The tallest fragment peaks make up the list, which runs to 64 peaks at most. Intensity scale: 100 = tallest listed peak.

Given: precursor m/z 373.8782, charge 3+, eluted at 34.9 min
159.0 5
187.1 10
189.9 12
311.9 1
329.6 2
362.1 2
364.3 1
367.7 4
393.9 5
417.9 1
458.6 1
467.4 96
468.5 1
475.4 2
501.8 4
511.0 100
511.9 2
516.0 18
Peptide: VSFEVTRGPK, probability 0.90
PTMs: none; Elemental formula: C50H82N14O15; Intensity explained: 83%; Bond coverage: 4 of 9; Residues the ladder does not order: V5-K10
Interpreted peaks:
159.0 5 a2
187.1 10 b2
189.9 12 ?
311.9 1 ?
329.6 2 y6^2
362.1 2 ?
364.3 1 ?
367.7 4 ?
393.9 5 y7^2
417.9 1 ?
458.6 1 ?
467.4 96 y8^2
468.5 1 ?
475.4 2 ?
501.8 4 y9-H2O^2
511.0 100 y9^2
511.9 2 ?
516.0 18 ?

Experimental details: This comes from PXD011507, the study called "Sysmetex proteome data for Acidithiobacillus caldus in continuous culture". This one is from Acidithiobacillus caldus. Sample details: strain: DSM 8584; genome: GCF_000175575.2; setting: axenic continuous culture, 38 °C; medium: Mackintosh basal salt medium with 5 mM potassium tetrathionate, pH 2.0. Protease: trypsin. MS instrument: LTQ Orbitrap Elite | fragmentation: CID. Low-resolution MS/MS; allow 0.5 m/z on fragment masses.